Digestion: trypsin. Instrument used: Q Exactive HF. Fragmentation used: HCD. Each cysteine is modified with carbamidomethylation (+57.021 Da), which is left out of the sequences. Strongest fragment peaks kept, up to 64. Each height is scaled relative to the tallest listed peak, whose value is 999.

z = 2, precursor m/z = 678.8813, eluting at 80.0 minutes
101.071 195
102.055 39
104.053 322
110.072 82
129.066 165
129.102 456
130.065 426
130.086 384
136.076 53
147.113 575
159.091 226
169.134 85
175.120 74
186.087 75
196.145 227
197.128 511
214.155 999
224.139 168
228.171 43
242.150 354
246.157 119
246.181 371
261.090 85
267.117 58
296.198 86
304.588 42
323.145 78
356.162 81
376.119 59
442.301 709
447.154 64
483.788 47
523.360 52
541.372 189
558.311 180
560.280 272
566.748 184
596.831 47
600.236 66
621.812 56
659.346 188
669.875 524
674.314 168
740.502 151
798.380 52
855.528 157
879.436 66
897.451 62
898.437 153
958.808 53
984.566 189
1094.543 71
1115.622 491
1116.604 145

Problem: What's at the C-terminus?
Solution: Lysine, i.e. K.

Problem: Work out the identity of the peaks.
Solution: {"147.113": "y1", "246.181": "y2", "442.301": "y4", "541.372": "y5", "740.502": "y7", "855.528": "y8", "984.566": "y9", "1115.622": "y10", "558.311": "y10^2", "242.150": "b2", "129.102": "y1-H2O", "130.086": "y1-NH3", "228.171": "y2-H2O", "483.788": "y9-H2O^2", "224.139": "b2-H2O", "356.162": "b3-NH3", "600.236": "b5-NH3", "798.380": "b7-H2O", "897.451": "b8-H2O", "898.437": "b8-NH3", "1094.543": "b10-NH3", "101.071": "a1", "214.155": "a2", "669.875": "precursor-H2O^2", "169.134": "int(VP-CO)", "197.128": "int(VP)", "261.090": "int(ME)", "296.198": "int(VPV)", "376.119": "int(MED)", "447.154": "int(MEDA)", "102.055": "E immonium", "104.053": "M immonium"}

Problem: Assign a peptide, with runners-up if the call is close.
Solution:
1. QIMEDAKVPVVK (99%)

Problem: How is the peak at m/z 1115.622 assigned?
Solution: m/z 1115.622 corresponds to y10, i.e. the last 10 residues (MEDAKVPVVK), charge 1+.